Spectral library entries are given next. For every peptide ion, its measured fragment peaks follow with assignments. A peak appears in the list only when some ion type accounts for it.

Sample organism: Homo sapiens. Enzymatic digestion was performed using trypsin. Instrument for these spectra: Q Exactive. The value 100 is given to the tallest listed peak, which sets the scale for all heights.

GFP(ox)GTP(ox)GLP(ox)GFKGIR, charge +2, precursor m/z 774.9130
143.082 (4) "internal-P(ox)G-CO"
159.077 (2) "internal-GT"
171.076 (26) "internal-P(ox)G"
175.119 (5) "y1+"
177.102 (12) "a2+"
205.097 (2) "b2+"
254.113 (11) "internal-P(ox)GT-H2O"
272.124 (30) "internal-P(ox)GT"
284.160 (6) "internal-P(ox)GL"
318.145 (1) "b3+"
329.146 (2) "internal-GTP(ox)G"
345.225 (4) "y3+"
375.167 (2) "b4+"
395.732 (6) "y7++"
442.193 (1) "internal-P(ox)GTP(ox)G"
448.219 (11) "a5+"
452.274 (3) "y8++"
458.204 (3) "b5-H2O+"
473.319 (2) "y4+"
476.214 (5) "b5+"
537.309 (36) "y10++"
555.277 (5) "internal-P(ox)GTP(ox)GL"
578.827 (14) "y11-H2O++"
587.832 (7) "y11++"
616.345 (3) "y12++"
663.862 (14) "y13-H2O++"
672.867 (32) "y13++"
677.410 (3) "y6+"
741.354 (2) "b8-H2O+"
790.457 (67) "y7+"
903.541 (6) "y8+"
960.563 (9) "y9+"
1056.587 (2) "y10-NH3+"
1073.610 (100) "y10+"
1174.656 (4) "y11+"
1231.680 (9) "y12+"
1326.720 (1) "y13-H2O+"
1344.728 (13) "y13+"
P(correct): 0.90

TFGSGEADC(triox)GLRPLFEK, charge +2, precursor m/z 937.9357
147.113 (8) "y1+"
183.149 (3) "internal-PL-CO"
187.071 (2) "internal-GE"
211.144 (7) "internal-PL"
221.128 (40) "a2+"
249.123 (12) "b2+"
258.144 (8) "y2-H2O+"
270.191 (2) "internal-LR"
276.155 (11) "y2+"
306.145 (2) "b3+"
327.213 (23) "internal-GLR"
331.124 (2) "internal-GSGE"
358.212 (5) "internal-PLF"
423.224 (15) "y3+"
478.207 (10) "internal-C(triox)GLR"
480.285 (2) "y8++"
487.256 (6) "internal-PLFE"
536.303 (3) "y4+"
561.230 (3) "b6-H2O+"
579.238 (2) "b6+"
615.349 (8) "y5-H2O+"
632.268 (3) "b7-H2O+"
633.359 (100) "y5+"
789.459 (23) "y6+"
902.542 (3) "y7+"
959.565 (31) "y8+"
1110.560 (20) "y9+"
1224.490 (3) "b12-H2O+"
1242.504 (3) "b12+"
1296.624 (15) "y11+"
1482.693 (3) "y13+"
P(correct): 0.90